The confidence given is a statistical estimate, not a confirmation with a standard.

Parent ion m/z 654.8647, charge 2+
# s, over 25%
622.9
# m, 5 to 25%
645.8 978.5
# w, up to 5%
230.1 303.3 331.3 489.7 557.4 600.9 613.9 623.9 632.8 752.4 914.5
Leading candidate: (+229.16)-TPETAM(+15.99)GK(+229.16) (probable)
PTMs: a TMT 6/10/11-plex tag on the N-terminus, oxidation on M6 and a TMT 6/10/11-plex tag on K8
Chemical formula: C50[13C]8H99N11[15N]2O18S
Calculated mass: 1307.7161 Da
Precursor mass error: -0.9 ppm
Backbone bonds with an ion: 2 of 7
Protein match: Neutral amino acid transporter A (Slc1a4, O35874)
Location: 24-31
Taxon: Mus musculus
Neutral mass: 1307.715 Da
Order not fixed by the main ion series: P2-E3, T4-K8
Identified fragments: 978.5: y7, 645.8: parent-H2O 2+, 331.3: b1, 489.7: y7 2+, 557.4: b3, 752.4: y5, 303.3: a1

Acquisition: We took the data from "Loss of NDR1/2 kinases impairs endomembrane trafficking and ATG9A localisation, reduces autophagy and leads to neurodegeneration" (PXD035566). Taxonomy: Mus musculus. Experimental condition: strain: C57BL/6J background; material: hippocampus; time: postnatal day 20; extract: total proteome (phospho-enrichment flow-through), high-pH reversed-phase fraction; tmt mix: 5 control and 5 Ndr1/2 double knockout hippocampi; fraction: high-pH fraction 4. Proteins were proteolysed with trypsin. The measurements used Orbitrap Eclipse as the mass spectrometer and CID for fragmentation. MS2 resolution: low (0.5 m/z tolerance).